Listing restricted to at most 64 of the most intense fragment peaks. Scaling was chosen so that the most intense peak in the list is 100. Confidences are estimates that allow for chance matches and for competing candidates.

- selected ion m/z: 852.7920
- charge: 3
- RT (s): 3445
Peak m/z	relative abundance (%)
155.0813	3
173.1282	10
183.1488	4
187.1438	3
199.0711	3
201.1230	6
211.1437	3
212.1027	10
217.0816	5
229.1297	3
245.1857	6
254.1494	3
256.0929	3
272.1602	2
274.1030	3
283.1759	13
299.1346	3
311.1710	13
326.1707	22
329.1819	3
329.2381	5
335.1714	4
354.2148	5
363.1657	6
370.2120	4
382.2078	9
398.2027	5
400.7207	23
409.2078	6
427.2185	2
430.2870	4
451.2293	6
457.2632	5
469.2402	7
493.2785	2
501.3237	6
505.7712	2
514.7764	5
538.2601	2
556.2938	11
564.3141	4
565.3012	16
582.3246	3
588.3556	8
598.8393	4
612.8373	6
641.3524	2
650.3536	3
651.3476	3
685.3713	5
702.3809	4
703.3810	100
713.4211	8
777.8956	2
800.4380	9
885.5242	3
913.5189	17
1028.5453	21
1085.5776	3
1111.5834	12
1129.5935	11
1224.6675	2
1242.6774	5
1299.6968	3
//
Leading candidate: (+229.16)-VTASDPLDTLGSEGALSPGGVASLL
ID confidence: 0.95
Competing matches: (+229.16)-VTASDPLDTLGSEGLASPGGVASLL (0.05)
The peaks leave doubt about the order of one residue pair.
PTMs: a TMT 6/10/11-plex tag on the N-terminus
Molecular formula: C108[13C]4H187N26[15N]O40
Monoisotopic mass: 2555.3533 Da
Matched intensity: 69%
Cleavages seen: 13 of 24
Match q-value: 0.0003
Order not shown by the fragments: S12-S17, P18-S23
Peak assignments, assuming the first: 155.0813 PG internal; 173.1282 LS-CO internal; 183.1488 PL-CO internal; 199.0711 DT-H2O internal; 201.1230 LS internal; 211.1437 PL internal; 212.1027 PGG internal; 217.0816 DT internal; 245.1857 y2; 254.1494 TLG-H2O internal; 256.0929 ASD-H2O internal; 272.1602 TLG internal; 274.1030 ASD internal; 299.1346 SPGG internal; 311.1710 PGGV internal; 326.1707 DPL internal; 329.1819 GALS internal; 329.2381 b1; 382.2078 PGGVA internal; 427.2185 PLDT internal; 430.2870 b2; 469.2402 PGGVAS internal; 501.3237 b3; 588.3556 b4; 685.3713 b5-H2O; 703.3810 b5; 713.4211 y8; 800.4380 b6; 885.5242 a7; 913.5189 b7; 1028.5453 b8; 1111.5834 b9-H2O; 1129.5935 b9; 1224.6675 b10-H2O; 1242.6774 b10; 1299.6968 b11

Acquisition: Species of origin: Homo sapiens. Conditions of this sample: material: vitreous humor. Digestion was done with trypsin. Note that the data were acquired on Orbitrap Exploris 480 with HCD fragmentation.